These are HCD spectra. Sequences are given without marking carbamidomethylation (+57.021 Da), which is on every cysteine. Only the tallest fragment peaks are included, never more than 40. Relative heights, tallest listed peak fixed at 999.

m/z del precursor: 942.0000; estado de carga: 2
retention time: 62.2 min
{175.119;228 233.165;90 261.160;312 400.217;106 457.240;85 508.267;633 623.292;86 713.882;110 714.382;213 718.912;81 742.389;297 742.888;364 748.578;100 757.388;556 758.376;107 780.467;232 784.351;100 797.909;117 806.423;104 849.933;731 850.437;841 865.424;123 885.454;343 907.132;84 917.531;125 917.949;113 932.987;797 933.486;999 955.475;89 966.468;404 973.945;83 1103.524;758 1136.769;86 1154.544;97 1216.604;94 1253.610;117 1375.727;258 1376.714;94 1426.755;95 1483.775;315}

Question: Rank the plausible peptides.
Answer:
- IASQGPLLHTIEDFWR 90%

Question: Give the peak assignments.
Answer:
- parent-NH3++, 933.486
- y(14)++ isotope, 850.437
- parent-H2O++, 932.987
- y(8), 1103.524
- y(14)++, 849.933
- y(3), 508.267
- y(7), 966.468
- y(12)++ isotope, 742.888
- y(15)++, 885.454
- y(12), 1483.775
- y(12)++, 742.389
- b(13), 1375.727
- b(8), 780.467
- y(1), 175.119
- b(9), 917.531
- y(6), 865.424
- y(13)-NH3++, 797.909
- y(11)++, 713.882
- b(4), 400.217
- y(13)++, 806.423
- y(11), 1426.755
- y(9), 1216.604
- y(4), 623.292
- b(5), 457.240

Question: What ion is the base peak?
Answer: m/z 933.486 corresponds to parent-NH3++, i.e. the whole peptide after loss of ammonia.